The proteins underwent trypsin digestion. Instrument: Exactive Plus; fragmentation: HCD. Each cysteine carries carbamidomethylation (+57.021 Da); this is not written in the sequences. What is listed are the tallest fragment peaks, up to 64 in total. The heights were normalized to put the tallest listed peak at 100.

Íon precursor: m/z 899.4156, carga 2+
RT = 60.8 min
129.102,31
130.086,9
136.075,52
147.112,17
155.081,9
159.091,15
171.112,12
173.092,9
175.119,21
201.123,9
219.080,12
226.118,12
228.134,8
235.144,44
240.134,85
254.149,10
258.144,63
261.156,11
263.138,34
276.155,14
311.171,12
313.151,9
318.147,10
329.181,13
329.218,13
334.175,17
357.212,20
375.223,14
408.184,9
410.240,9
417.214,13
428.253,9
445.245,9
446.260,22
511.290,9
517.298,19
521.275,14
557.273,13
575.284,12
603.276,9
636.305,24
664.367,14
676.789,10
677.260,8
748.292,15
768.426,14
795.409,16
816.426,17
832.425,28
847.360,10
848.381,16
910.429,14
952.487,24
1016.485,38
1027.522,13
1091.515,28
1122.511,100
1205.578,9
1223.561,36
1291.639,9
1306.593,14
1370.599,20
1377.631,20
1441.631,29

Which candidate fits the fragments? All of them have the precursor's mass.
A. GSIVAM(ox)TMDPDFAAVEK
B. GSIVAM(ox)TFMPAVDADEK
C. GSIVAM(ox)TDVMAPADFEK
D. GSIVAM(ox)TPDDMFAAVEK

Answer: D (GSIVAM(ox)TPDDMFAAVEK).

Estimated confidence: probable
Identified fragments:
- 147.112: y1+ +K
- 276.155: y2+ +E
- 375.223: y3+ +V
- 446.260: y4+ +A
- 517.298: y5+ +A
- 664.367: y6+ +F
- 795.409: y7+ +M
- 910.429: y8+ +D
- 1122.511: y10+ +PD
- 1223.561: y11+ +T
- 1370.599: y12+ +M(ox)
- 1441.631: y13+ +A
- 258.144: b3+ +GSI
- 357.212: b4+ +V
- 428.253: b5+ +A
- 575.284: b6+ +M(ox)
- 129.102: y1-H2O+
- 130.086: y1-NH3+
- 603.276: y11-H2O++
- 1306.593: y12-CH4SO+
- 676.789: y12-H2O++
- 1377.631: y13-CH4SO+
- 240.134: b3-H2O+
- 410.240: b5-H2O+
- 511.290: b6-CH4SO+
- 557.273: b6-H2O+
- 329.218: a4+
- 171.112: VA internal
- 201.123: SI internal
- 219.080: AM(ox) internal
- 318.147: VAM(ox) internal
- 677.260: PDDMFA internal